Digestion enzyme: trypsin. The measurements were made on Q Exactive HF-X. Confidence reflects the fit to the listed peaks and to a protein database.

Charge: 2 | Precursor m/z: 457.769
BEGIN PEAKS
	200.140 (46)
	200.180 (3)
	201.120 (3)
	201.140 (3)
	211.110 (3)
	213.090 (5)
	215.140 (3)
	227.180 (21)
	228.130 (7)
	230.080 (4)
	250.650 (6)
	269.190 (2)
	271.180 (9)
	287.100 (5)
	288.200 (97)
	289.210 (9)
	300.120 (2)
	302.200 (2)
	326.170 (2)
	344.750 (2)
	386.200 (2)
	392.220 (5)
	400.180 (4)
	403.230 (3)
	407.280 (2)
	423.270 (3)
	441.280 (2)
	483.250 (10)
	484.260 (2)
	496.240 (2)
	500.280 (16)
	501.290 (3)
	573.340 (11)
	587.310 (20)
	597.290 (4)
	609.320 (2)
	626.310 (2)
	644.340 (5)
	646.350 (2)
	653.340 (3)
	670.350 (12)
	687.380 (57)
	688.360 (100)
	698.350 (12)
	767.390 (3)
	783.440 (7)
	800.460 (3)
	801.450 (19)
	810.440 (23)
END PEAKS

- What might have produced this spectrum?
    ILTSPDLR - high, 99%

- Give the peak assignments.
  215.14 internal LT | 250.65 y4^2 | 271.18 y2-NH3 | 288.20 y2 | 300.12 internal SPD | 326.17 internal PDL | 386.20 y3-NH3 | 392.22 y7-H2O^2 | 403.23 y3 | 483.25 y4-NH3 | 500.28 y4 | 587.31 y5 | 609.32 b6-H2O | 670.35 y6-H2O | 688.36 y6 | 783.44 y7-H2O | 801.45 y7

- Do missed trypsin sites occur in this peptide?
  Missed cleavages: none.